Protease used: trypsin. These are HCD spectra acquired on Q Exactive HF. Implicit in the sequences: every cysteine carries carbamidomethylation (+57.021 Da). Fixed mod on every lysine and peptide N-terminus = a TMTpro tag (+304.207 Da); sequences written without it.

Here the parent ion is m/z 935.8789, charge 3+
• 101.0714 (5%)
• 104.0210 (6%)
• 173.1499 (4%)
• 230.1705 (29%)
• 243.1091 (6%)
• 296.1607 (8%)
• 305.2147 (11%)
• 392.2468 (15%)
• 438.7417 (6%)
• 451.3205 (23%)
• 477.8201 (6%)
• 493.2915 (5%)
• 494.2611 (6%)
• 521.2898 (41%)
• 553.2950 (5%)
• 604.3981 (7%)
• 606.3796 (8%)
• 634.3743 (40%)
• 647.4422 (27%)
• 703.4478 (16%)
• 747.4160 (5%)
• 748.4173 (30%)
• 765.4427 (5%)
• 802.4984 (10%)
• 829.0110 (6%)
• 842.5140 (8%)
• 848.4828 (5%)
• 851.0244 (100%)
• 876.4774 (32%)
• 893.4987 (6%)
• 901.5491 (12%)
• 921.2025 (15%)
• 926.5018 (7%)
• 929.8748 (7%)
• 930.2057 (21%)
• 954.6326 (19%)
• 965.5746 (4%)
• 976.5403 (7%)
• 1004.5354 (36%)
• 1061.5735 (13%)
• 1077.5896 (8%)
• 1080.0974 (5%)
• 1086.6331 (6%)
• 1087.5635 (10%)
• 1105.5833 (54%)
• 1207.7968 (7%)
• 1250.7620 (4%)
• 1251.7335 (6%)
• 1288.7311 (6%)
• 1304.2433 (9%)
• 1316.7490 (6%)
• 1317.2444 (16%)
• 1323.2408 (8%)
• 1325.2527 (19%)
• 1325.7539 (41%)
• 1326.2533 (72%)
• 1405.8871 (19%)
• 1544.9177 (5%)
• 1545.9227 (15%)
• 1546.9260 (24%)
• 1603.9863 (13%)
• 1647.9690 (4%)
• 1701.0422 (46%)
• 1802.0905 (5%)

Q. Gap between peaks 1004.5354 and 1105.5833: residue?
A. Gap 101.0479: threonine (T), residue mass 101.0477.

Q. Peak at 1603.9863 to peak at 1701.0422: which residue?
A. The difference is 97.0559, which corresponds to proline (P), residue mass 97.0528.

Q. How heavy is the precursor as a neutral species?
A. Neutral mass = 3 × (m/z − 1.00728) = 2804.615 Da.

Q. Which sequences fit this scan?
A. SEINQQTPPTPTPRPPLPVK
How sure: almost certain

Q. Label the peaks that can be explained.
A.
851.0244: y13++
1105.5833: b7+
1701.0422: y13+
521.2898: b2+
634.3743: b3+
1004.5354: b6+
876.4774: b5+
748.4173: b4+
647.4422: y3+
451.3205: y1+
930.2057: precursor-NH3+++
954.6326: y6+
1405.8871: y10+
703.4478: y10++
392.2468: b1+
1603.9863: y12+
901.5491: y14++
305.2147: intact tag
802.4984: y12++
1087.5635: b7-H2O+
842.5140: y13-NH3++
606.3796: a3+
1077.5896: a7+
296.1607: int(TPP)
1207.7968: y8+
929.8748: precursor-H2O+++
926.5018: b14++
604.3981: y8++
976.5403: a6+
477.8201: y6++
243.1091: int(NQ)
494.2611: int(PPTPT)
1086.6331: y17++
848.4828: a5+
1802.0905: y14+
493.2915: a2+
1080.0974: b17++
101.0714: immonium Q
965.5746: y15++

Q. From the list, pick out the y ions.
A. y1, y3, y6, y8, y10, y12, y13, y14, y15 and y17.

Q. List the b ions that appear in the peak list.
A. b1, b2, b3, b4, b5, b6, b7, b14 and b17.

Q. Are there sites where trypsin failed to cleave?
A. Zero.

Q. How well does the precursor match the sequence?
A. The calculated m/z equals 935.8755; accordingly, the error equals +3.7 ppm.